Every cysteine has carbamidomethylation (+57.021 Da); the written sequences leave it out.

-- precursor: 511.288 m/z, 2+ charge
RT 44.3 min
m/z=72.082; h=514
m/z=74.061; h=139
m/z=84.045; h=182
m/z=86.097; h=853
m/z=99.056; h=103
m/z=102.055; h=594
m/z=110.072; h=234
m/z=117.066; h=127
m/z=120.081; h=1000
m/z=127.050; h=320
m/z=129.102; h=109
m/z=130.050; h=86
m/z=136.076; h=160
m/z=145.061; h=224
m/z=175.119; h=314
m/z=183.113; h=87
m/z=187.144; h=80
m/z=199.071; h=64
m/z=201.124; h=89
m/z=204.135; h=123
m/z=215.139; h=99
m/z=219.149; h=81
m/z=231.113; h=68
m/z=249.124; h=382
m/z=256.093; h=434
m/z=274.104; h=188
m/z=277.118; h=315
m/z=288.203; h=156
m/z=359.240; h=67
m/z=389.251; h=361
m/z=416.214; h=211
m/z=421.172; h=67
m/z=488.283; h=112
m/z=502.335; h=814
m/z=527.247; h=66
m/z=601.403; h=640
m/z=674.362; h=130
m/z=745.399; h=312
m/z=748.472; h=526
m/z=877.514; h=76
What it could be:
* GSEFVLTIR [0.99]
Molecular formula: C46H76N12O14
Matched intensity: 73%
Bonds covered: 7 of 8
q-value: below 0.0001
Observed mass: 1020.561 Da
Peak annotations: 120.081 -> imm. F | 86.097 -> imm. L/I | 502.335 -> y4 | 601.403 -> y5 | 102.055 -> imm. E | 748.472 -> y6 | 72.082 -> imm. V | 256.093 -> b3-H2O | 389.251 -> y3 | 127.050 -> b2-H2O | 175.119 -> y1 | 145.061 -> b2 | 274.104 -> b3 | 84.045 -> imm. E-H2O | 288.203 -> y2 | 74.061 -> imm. T | 117.066 -> a2 | 215.139 -> internal LT | 187.144 -> internal LT-CO | 877.514 -> y7 | 421.172 -> b4
Probably co-isolated: FEAWEALR (2+, m/z 511.26): 277.118 -> b2 | 359.240 -> y3 | 488.283 -> y4 | 674.362 -> y5 | 745.399 -> y6

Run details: Organism: Cupriavidus necator H16. Conditions of this sample: strain: H16 (DSM 428); genome: GCA_000009285.2; material: whole cells; setting: chemostat steady state; medium: minimal medium, ammonium limitation (fructose carbon source); dilution rate: 0.25 per hour. The proteins were cleaved with trypsin. Mass spectrometer Q Exactive HF, fragmentation HCD.